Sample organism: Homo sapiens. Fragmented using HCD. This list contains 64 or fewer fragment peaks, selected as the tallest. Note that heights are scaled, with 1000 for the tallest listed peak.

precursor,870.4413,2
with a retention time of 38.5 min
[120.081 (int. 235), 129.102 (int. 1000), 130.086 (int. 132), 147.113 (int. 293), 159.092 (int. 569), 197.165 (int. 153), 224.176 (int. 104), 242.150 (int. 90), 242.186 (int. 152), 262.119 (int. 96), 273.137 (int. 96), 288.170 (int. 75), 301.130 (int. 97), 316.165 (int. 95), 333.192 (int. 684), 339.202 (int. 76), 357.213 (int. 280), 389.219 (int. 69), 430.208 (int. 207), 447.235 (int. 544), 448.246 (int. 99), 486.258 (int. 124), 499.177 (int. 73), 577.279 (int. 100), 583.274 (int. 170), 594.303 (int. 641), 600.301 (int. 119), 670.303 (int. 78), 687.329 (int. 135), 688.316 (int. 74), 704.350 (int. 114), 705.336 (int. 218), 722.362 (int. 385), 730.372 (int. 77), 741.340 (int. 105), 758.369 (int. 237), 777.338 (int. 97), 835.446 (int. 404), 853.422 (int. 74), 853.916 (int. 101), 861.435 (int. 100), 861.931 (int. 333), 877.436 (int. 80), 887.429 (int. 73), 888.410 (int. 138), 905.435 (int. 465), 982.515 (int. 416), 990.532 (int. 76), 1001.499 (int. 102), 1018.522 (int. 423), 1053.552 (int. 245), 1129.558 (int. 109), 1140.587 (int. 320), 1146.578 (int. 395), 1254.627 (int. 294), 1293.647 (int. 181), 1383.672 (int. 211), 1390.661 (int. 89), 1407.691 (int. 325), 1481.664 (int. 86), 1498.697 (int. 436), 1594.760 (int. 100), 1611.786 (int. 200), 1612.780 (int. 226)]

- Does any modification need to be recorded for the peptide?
  No reportable modification.

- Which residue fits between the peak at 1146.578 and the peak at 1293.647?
  Delta = 147.069; match: phenylalanine (F) (residue mass 147.068).

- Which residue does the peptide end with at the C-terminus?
  Lysine (K).

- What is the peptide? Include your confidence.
  KLDENSAFLQFNWK 0.99

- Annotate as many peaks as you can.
  129.102 is y1-H2O; 333.192 is y2; 594.303 is y4; 159.092 is imm W; 447.235 is y3; 905.435 is b8; 1498.697 is y12; 1018.522 is b9; 982.515 is y7; 835.446 is y6; 1146.578 is b10; 722.362 is y5; 861.931 is prec-NH3^2; 1407.691 is b12; 1140.587 is y9; 1254.627 is y10; 147.113 is y1; 357.213 is b3; 1053.552 is y8; 758.369 is b7; 120.081 is imm F; 1612.780 is y13 iso1; 705.336 is y5-NH3; 1383.672 is y11; 430.208 is y3-NH3; 1611.786 is y13; 1293.647 is b11; 583.274 is b5-NH3; 242.186 is b2; 888.410 is b8-NH3; 687.329 is b6; 130.086 is y1-NH3; 486.258 is b4; 600.301 is b5; 704.350 is b12^2; 1129.558 is b10-NH3; 741.340 is b7-NH3; 224.176 is b2-H2O; 1001.499 is b9-NH3; 1594.760 is y13-NH3; 861.435 is prec-H2O^2; 577.279 is y4-NH3; 301.130 is internal NW; 273.137 is internal NW-CO; 262.119 is internal FN; 316.165 is y2-NH3; 242.150 is internal LQ; 1390.661 is b12-NH3; 1481.664 is y12-NH3; 877.436 is a8; 670.303 is b6-NH3; 730.372 is a7; 990.532 is a9; 339.202 is b3-H2O; 887.429 is b8-H2O; 389.219 is internal FLQ

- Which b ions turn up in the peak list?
  b2, b3, b4, b5, b6, b7, b8, b9, b10, b11 and b12.